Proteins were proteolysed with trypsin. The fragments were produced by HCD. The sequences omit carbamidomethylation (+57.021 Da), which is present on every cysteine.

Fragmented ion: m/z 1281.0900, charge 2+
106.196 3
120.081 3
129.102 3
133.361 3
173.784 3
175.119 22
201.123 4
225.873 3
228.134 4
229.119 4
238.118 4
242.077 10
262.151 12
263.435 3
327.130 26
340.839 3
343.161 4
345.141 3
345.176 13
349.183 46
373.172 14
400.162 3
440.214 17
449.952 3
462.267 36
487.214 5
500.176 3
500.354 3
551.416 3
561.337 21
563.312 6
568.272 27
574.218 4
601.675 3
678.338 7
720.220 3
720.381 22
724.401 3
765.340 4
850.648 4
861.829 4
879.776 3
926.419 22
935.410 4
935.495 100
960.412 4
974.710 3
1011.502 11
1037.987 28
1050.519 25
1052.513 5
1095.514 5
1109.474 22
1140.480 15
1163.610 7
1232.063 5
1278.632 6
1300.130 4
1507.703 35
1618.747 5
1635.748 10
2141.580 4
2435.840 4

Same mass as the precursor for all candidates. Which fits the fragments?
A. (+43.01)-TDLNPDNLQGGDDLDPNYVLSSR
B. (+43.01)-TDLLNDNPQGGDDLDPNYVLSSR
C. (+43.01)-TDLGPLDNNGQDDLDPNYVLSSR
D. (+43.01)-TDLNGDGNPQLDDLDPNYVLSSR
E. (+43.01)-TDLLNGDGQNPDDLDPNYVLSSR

(+43.01)-TDLNPDNLQGGDDLDPNYVLSSR, option A. b and y ions matched in the spectrum: 16 for A, 14 for B, 11 for C, 13 for D and 11 for E.

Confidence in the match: 99%
Ions assigned: 935.495 y8, 349.183 y3, 462.267 y4, 1507.703 y14, 1037.987 y19 2+, 568.272 int. PDNLQ, 327.130 int. NPD, 1050.519 y9, 175.119 y1, 926.419 b8, 561.337 y5, 440.214 int. DLNP, 373.172 b3, 345.176 a3, 262.151 y2, 1635.748 y15, 242.077 b2-H2O, 1163.610 y10, 1278.632 y11, 1618.747 y15-NH3, 487.214 b4, 343.161 int. DLN, 201.123 int. LS, 229.119 int. DL, 228.134 int. LN, 724.401 y6